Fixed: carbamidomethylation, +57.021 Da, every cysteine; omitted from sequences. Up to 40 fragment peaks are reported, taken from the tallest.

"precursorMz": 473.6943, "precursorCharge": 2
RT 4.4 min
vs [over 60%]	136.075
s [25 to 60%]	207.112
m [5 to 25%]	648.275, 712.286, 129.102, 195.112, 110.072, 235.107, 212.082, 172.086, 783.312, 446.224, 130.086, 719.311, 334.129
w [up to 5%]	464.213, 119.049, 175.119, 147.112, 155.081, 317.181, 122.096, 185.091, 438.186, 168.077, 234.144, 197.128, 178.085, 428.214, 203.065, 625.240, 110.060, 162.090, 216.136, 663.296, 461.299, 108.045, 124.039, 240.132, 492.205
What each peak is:
mz,ion
147.112,y1
234.144,y2
625.240,y5
712.286,y6
783.312,y7
235.107,b2
129.102,y1-H2O
130.086,y1-NH3
216.136,y2-H2O
317.181,y3-CH4SO
446.224,y4-CH4SO
492.205,y4-H2O
207.112,a2
203.065,internal SD
136.075,imm(Y)
Sequences that fit:
1. YASDEM[Oxidation]SK | secure
Mods: oxidation on M6
Calculated mass: 945.3750 Da
Precursor error: -1.0 ppm
Protein match: Adenylosuccinate lyase (DASC09_011580, A0AAV5QGE6)
Location: 15-22
Observed mass: 945.374 Da

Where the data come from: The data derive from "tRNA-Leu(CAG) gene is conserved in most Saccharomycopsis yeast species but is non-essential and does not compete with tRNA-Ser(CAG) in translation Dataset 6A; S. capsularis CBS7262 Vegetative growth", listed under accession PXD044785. The sample was obtained from Saccharomycopsis capsularis. Proteins were digested with trypsin. Instrument: Q Exactive, HCD.